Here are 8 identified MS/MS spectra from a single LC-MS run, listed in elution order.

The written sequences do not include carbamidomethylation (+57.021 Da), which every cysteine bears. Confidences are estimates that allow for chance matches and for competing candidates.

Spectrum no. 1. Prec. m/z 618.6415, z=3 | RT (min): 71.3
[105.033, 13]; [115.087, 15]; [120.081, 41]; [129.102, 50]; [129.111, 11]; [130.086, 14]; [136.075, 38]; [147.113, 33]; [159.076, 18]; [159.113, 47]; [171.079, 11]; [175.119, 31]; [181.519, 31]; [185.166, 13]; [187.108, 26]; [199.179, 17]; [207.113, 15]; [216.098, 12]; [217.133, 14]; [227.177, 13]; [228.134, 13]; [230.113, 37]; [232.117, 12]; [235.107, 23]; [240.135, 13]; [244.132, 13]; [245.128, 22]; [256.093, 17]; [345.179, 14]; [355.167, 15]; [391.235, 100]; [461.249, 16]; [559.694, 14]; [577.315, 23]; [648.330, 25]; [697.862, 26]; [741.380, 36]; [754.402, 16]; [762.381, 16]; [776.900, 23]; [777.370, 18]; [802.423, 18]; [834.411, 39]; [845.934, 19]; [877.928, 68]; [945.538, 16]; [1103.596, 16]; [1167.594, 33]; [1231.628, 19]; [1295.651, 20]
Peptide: VSDASVQSDM[Oxidation]KLWPFK
Posterior probability: 99%
Next best: n/a
Modifications: oxidation on M10
Intensity explained: 60%
Bonds covered: 10 of 15
Order taken from the database: S8-L12, P14-F15
Explained peaks:
m/z 120.081: imm. F
m/z 129.102: y(1)-H2O
m/z 130.086: y(1)-NH3
m/z 147.113: y(1)
m/z 159.076: int(AS)
m/z 159.113: a(2)
m/z 187.108: b(2)
m/z 216.098: int(QS)
m/z 217.133: int(PF-CO)
m/z 228.134: int(VQ)
m/z 245.128: int(PF)
m/z 391.235: y(3)
m/z 577.315: y(4)
m/z 648.330: y(10)²⁺
m/z 697.862: y(11)²⁺
m/z 741.380: y(12)²⁺
m/z 776.900: y(13)²⁺
m/z 834.411: y(14)²⁺
m/z 845.934: y(15)-CH4SO²⁺
m/z 877.928: y(15)²⁺
m/z 1103.596: y(9)-CH4SO
m/z 1167.594: y(9)
m/z 1295.651: y(10)

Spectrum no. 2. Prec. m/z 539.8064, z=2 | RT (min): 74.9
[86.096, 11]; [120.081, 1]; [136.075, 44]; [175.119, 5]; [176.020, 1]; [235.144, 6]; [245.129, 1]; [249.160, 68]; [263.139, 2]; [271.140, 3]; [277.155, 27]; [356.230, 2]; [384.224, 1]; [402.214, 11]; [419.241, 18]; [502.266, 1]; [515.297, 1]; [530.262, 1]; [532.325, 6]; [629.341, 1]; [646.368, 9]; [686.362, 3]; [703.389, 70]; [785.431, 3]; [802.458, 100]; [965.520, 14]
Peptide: LYVGNLPFR
Posterior probability: 99%
Next best: n/a
Modifications: none
Intensity explained: 99%
Bonds covered: 7 of 8
Order taken from the database: P7-F8
Explained peaks:
m/z 86.096: imm. L/I
m/z 120.081: imm. F
m/z 136.075: imm. Y
m/z 175.119: y(1)
m/z 235.144: int(YV-CO)
m/z 245.129: int(PF)
m/z 249.160: a(2)
m/z 263.139: int(YV)
m/z 271.140: int(VGN)
m/z 277.155: b(2)
m/z 384.224: int(VGNL)
m/z 402.214: y(3)-NH3
m/z 419.241: y(3)
m/z 515.297: y(4)-NH3
m/z 530.262: b(5)-NH3
m/z 532.325: y(4)
m/z 629.341: y(5)-NH3
m/z 646.368: y(5)
m/z 686.362: y(6)-NH3
m/z 703.389: y(6)
m/z 785.431: y(7)-NH3
m/z 802.458: y(7)
m/z 965.520: y(8)

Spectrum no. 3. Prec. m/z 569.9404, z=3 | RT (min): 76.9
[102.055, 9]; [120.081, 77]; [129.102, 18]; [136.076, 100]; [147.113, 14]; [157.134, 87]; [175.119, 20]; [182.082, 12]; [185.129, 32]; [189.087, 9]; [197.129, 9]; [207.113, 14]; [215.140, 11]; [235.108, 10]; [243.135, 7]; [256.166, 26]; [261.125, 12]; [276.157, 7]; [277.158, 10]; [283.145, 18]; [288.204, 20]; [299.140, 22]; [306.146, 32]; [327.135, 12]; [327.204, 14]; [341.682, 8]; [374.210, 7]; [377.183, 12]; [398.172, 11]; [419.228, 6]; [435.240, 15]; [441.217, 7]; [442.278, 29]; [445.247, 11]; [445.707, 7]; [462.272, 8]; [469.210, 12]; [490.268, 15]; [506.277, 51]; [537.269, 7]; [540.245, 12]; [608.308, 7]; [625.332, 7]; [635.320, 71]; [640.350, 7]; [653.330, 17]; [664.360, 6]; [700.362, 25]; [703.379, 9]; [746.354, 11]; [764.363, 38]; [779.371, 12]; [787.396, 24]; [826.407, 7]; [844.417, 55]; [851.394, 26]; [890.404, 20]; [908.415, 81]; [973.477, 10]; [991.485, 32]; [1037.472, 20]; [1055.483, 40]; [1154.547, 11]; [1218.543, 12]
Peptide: ALAAYYFGSEEAM[Oxidation]IR
Posterior probability: 99%
Next best: n/a
Modifications: oxidation on M13
Intensity explained: 82%
Bonds covered: 13 of 14
Order taken from the database: A1-L2
Explained peaks:
m/z 102.055: imm. E
m/z 120.081: imm. F
m/z 136.076: imm. Y
m/z 157.134: a(2)
m/z 175.119: y(1)
m/z 185.129: b(2)
m/z 207.113: int(AY-CO)
m/z 235.108: int(AY)
m/z 256.166: b(3)
m/z 288.204: y(2)
m/z 299.140: int(YY-CO)
m/z 306.146: int(AAY)
m/z 327.135: int(YY)
m/z 327.204: b(4)
m/z 398.172: int(AYY)
m/z 419.228: int(LAAY)
m/z 435.240: y(3)
m/z 442.278: y(4)-CH4SO
m/z 445.707: y(8)-H2O²⁺
m/z 462.272: a(5)
m/z 469.210: int(AAYY)
m/z 490.268: b(5)
m/z 506.277: y(4)
m/z 625.332: a(6)
m/z 635.320: y(5)
m/z 653.330: b(6)
m/z 700.362: y(6)-CH4SO
m/z 746.354: y(6)-H2O
m/z 764.363: y(6)
m/z 787.396: y(7)-CH4SO
m/z 844.417: y(8)-CH4SO
m/z 851.394: y(7)
m/z 890.404: y(8)-H2O
m/z 908.415: y(8)
m/z 991.485: y(9)-CH4SO
m/z 1037.472: y(9)-H2O
m/z 1055.483: y(9)
m/z 1154.547: y(10)-CH4SO
m/z 1218.543: y(10)

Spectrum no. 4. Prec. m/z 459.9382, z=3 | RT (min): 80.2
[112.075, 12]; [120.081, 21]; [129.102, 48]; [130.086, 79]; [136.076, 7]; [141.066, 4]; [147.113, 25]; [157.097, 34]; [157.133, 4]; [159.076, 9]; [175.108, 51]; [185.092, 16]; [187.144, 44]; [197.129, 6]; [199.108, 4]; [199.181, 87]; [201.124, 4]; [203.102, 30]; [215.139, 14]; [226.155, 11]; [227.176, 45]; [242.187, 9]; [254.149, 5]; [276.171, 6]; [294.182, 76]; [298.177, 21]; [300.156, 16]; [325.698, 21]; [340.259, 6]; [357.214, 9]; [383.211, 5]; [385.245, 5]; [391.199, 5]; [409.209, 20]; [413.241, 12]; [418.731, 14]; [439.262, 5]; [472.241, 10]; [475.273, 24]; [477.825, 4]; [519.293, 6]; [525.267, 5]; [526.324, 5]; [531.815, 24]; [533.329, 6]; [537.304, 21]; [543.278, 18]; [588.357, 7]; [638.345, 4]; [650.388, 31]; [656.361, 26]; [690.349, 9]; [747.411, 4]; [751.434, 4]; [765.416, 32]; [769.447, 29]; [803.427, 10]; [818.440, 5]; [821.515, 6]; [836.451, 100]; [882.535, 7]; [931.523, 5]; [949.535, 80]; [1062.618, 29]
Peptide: TTILLADLKDFK
Posterior probability: 99%
Next best: n/a
Modifications: none
Intensity explained: 82%
Bonds covered: 10 of 11
Order taken from the database: none
Explained peaks:
m/z 120.081: imm. F
m/z 129.102: y(1)-H2O
m/z 130.086: y(1)-NH3
m/z 147.113: y(1)
m/z 175.108: a(2)
m/z 185.092: b(2)-H2O
m/z 187.144: int(TI-CO)
m/z 197.129: int(TI-H2O)
m/z 199.181: int(IL-CO)
m/z 203.102: b(2)
m/z 215.139: int(TI)
m/z 227.176: int(IL)
m/z 242.187: int(LK)
m/z 276.171: y(2)-H2O
m/z 294.182: y(2)
m/z 298.177: b(3)-H2O
m/z 300.156: int(LAD)
m/z 325.698: y(5)²⁺
m/z 340.259: int(ILL)
m/z 357.214: int(DLK)
m/z 383.211: y(6)²⁺
m/z 391.199: y(3)-H2O
m/z 409.209: y(3)
m/z 413.241: int(LLAD)
m/z 418.731: y(7)²⁺
m/z 472.241: int(DLKD)
m/z 475.273: y(8)²⁺
m/z 519.293: y(4)-H2O
m/z 531.815: y(9)²⁺
m/z 537.304: y(4)
m/z 588.357: y(10)²⁺
m/z 650.388: y(5)
m/z 747.411: y(6)-H2O
m/z 765.416: y(6)
m/z 818.440: y(7)-H2O
m/z 836.451: y(7)
m/z 931.523: y(8)-H2O
m/z 949.535: y(8)
m/z 1062.618: y(9)

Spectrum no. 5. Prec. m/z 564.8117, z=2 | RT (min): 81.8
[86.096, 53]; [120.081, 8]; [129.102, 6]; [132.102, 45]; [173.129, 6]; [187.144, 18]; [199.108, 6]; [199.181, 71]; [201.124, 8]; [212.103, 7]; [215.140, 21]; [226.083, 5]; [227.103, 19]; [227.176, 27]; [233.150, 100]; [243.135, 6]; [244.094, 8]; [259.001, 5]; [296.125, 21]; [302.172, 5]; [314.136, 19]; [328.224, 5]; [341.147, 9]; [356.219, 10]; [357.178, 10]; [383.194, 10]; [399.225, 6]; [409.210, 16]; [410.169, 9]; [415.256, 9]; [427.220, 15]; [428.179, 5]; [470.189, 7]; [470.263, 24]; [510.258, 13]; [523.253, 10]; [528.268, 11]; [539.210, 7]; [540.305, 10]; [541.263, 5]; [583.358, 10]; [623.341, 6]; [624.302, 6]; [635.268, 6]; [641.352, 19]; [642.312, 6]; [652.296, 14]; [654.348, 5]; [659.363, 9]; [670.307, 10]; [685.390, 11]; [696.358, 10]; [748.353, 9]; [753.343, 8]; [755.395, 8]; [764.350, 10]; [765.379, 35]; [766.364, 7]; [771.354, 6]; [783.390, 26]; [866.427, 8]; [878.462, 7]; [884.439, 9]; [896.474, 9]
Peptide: IIENPESLTL
Posterior probability: 99%
Next best: n/a
Modifications: none
Intensity explained: 74%
Bonds covered: 7 of 9
Order taken from the database: P5-E6
Explained peaks:
m/z 86.096: imm. L/I
m/z 132.102: y(1)
m/z 173.129: int(SL-CO)
m/z 199.108: int(PE-CO)
m/z 199.181: a(2)
m/z 201.124: int(SL)
m/z 212.103: int(NP)
m/z 215.140: y(2)-H2O
m/z 226.083: int(EN-H2O)
m/z 227.103: int(PE)
m/z 227.176: b(2)
m/z 233.150: y(2)
m/z 243.135: int(IE)
m/z 244.094: int(EN)
m/z 296.125: int(PES-H2O)
m/z 302.172: int(SLT)
m/z 314.136: int(PES)
m/z 328.224: a(3)
m/z 341.147: int(ENP)
m/z 356.219: b(3)
m/z 357.178: int(IEN)
m/z 415.256: y(4)-H2O
m/z 427.220: int(PESL)
m/z 428.179: int(NPES)
m/z 470.189: int(ENPE)
m/z 470.263: b(4)
m/z 528.268: int(PESLT)
m/z 641.352: y(6)-H2O
m/z 659.363: y(6)
m/z 696.358: b(6)
m/z 755.395: y(7)-H2O
m/z 765.379: b(7)-H2O
m/z 766.364: b(7)-NH3
m/z 783.390: b(7)
m/z 878.462: b(8)-H2O
m/z 884.439: y(8)-H2O
m/z 896.474: b(8)

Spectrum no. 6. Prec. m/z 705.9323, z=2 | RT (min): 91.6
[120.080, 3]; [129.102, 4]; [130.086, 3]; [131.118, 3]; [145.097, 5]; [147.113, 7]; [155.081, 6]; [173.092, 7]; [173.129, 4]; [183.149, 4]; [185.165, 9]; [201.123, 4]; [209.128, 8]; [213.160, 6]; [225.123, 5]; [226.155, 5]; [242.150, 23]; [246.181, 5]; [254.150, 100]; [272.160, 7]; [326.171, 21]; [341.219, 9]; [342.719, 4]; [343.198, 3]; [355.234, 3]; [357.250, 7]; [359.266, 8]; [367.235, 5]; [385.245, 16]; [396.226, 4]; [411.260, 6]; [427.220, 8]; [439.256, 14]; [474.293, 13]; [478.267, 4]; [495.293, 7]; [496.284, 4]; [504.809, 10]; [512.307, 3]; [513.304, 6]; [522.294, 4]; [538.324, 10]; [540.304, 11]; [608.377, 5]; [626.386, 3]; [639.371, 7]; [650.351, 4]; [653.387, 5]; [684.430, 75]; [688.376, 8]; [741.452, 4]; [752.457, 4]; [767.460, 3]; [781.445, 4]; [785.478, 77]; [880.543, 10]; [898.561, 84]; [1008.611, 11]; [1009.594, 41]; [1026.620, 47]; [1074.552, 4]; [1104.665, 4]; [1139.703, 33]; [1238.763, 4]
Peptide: ATVLQLTPIDIVK
Posterior probability: 99%
Next best: n/a
Modifications: none
Intensity explained: 87%
Bonds covered: 10 of 12
Order taken from the database: A1-T2, P8-I9
Explained peaks:
m/z 129.102: y(1)-H2O
m/z 130.086: y(1)-NH3
m/z 145.097: a(2)
m/z 147.113: y(1)
m/z 155.081: b(2)-H2O
m/z 173.092: b(2)
m/z 173.129: int(TV-CO)
m/z 185.165: int(VL-CO)
m/z 201.123: int(TV)
m/z 213.160: int(VL)
m/z 242.150: int(LQ)
m/z 246.181: y(2)
m/z 254.150: b(3)-H2O
m/z 272.160: b(3)
m/z 326.171: int(PID)
m/z 341.219: int(VLQ)
m/z 342.719: y(6)²⁺
m/z 343.198: int(QLT)
m/z 355.234: int(LQL)
m/z 357.250: a(4)
m/z 359.266: y(3)
m/z 367.235: b(4)-H2O
m/z 385.245: b(4)
m/z 427.220: int(TPID)
m/z 439.256: int(PIDI)
m/z 474.293: y(4)
m/z 495.293: b(5)-H2O
m/z 504.809: y(9)-H2O²⁺
m/z 513.304: b(5)
m/z 538.324: int(PIDIV)
m/z 608.377: b(6)-H2O
m/z 626.386: b(6)
m/z 684.430: y(6)
m/z 767.460: y(7)-H2O
m/z 785.478: y(7)
m/z 880.543: y(8)-H2O
m/z 898.561: y(8)
m/z 1008.611: y(9)-H2O
m/z 1009.594: y(9)-NH3
m/z 1026.620: y(9)
m/z 1139.703: y(10)
m/z 1238.763: y(11)

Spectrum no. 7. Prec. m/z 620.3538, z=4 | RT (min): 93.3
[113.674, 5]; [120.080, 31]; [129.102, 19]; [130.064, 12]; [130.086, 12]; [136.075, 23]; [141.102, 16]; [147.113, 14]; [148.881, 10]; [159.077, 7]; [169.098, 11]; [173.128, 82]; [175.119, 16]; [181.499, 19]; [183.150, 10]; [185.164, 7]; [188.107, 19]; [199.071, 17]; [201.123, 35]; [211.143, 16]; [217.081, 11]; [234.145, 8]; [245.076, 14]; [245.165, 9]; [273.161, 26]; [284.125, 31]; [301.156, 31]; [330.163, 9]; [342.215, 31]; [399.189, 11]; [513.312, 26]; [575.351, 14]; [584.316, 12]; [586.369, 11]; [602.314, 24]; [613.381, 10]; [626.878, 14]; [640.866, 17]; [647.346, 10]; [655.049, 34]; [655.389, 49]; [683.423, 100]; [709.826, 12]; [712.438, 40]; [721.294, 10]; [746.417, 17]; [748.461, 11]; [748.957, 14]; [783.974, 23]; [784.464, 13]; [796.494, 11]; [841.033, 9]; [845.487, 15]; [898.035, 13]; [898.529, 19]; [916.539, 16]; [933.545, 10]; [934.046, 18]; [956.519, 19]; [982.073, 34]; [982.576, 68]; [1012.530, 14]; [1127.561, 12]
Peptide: SLESVPADLASAIKDGKIPAAVVAR
Posterior probability: 90%
Next best: n/a
Modifications: none
Intensity explained: 49%
Bonds covered: 11 of 24
Order taken from the database: S1-L2, S4-V5, D8-L9, S11-K17, A20-A24
Explained peaks:
m/z 173.128: a(2)
m/z 175.119: y(1)
m/z 201.123: b(2)
m/z 284.125: int(PAD)
m/z 330.163: b(3)
m/z 342.215: y(7)²⁺
m/z 399.189: b(4)-H2O
m/z 586.369: y(6)
m/z 655.049: y(20)³⁺
m/z 655.389: y(20)³⁺ iso1
m/z 683.423: y(7)
m/z 748.461: y(15)²⁺
m/z 748.957: y(15)²⁺ iso1
m/z 783.974: y(16)²⁺
m/z 796.494: y(8)
m/z 898.035: y(18)²⁺
m/z 898.529: y(18)²⁺ iso1
m/z 933.545: y(19)²⁺
m/z 934.046: y(19)²⁺ iso1
m/z 982.073: y(20)²⁺
m/z 982.576: y(20)²⁺ iso1

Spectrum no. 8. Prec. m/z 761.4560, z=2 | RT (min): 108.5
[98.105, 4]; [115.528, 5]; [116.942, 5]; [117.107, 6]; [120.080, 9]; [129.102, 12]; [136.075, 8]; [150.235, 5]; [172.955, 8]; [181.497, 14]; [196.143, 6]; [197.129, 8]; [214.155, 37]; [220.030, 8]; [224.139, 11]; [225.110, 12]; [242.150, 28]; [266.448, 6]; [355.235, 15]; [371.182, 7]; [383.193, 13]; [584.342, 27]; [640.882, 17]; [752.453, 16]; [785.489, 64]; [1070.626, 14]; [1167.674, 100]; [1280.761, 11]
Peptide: QILPGLDPLLSSLR
Posterior probability: 90%
Next best: n/a
Modifications: none
Intensity explained: 74%
Bonds covered: 4 of 13
Order taken from the database: Q1-I2, G5-D7, P8-R14
Explained peaks:
m/z 214.155: a(2)
m/z 224.139: b(2)-H2O
m/z 242.150: b(2)
m/z 355.235: b(3)
m/z 383.193: int(PGLD)
m/z 584.342: y(11)²⁺
m/z 640.882: y(12)²⁺
m/z 752.453: parent-H2O²⁺
m/z 785.489: y(7)
m/z 1070.626: y(10)
m/z 1167.674: y(11)
m/z 1280.761: y(12)

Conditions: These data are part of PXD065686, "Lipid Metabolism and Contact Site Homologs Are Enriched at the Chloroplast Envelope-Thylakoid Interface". Sample species: Lathyrus oleraceus. Pea chloroplasts were lysed, and membranes were separated on discontinuous then continuous sucrose gradients. Fractions were TCA-precipitated, gel-loaded and digested in-gel with trypsin. Peptides were run by nano-LC-MS/MS on a CSH C18 column with an Orbitrap Eclipse and searched with Mascot. Conditions of this sample: material: chloroplast membrane fraction; extract: sucrose gradient membrane fraction, in-gel tryptic digest. Proteins were proteolysed with trypsin. MS/MS acquired on Orbitrap Eclipse.